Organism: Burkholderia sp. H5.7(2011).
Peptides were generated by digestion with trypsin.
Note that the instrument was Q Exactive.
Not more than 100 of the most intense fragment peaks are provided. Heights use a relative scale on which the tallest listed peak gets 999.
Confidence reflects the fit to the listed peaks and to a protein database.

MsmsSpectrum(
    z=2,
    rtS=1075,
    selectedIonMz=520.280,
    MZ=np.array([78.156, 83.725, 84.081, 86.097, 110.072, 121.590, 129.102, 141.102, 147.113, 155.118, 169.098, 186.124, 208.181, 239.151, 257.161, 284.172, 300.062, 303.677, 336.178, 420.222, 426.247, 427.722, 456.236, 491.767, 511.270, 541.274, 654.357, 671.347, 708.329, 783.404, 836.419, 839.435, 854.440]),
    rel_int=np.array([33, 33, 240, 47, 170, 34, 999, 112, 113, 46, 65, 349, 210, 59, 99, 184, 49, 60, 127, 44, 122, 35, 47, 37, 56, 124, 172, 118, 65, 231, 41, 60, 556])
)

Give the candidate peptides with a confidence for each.
GKAELDAAHK, 0.99

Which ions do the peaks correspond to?
84.081  imm. K-NH3
86.097  imm. L/I
110.072  imm. H
129.102  y1-H2O
147.113  y1
169.098  b2-NH3
186.124  b2
239.151  b3-H2O
257.161  b3
284.172  y2
426.247  y4
427.722  y8^2
491.767  y9^2
511.270  parent-H2O^2
541.274  y5
654.357  y6
783.404  y7
836.419  y8-H2O
854.440  y8

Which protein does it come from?
ATP synthase subunit b (atpF, A0A2S8IZ05, Burkholderia cepacia), residues 50 to 59; it is shared, with other genes numbering 1.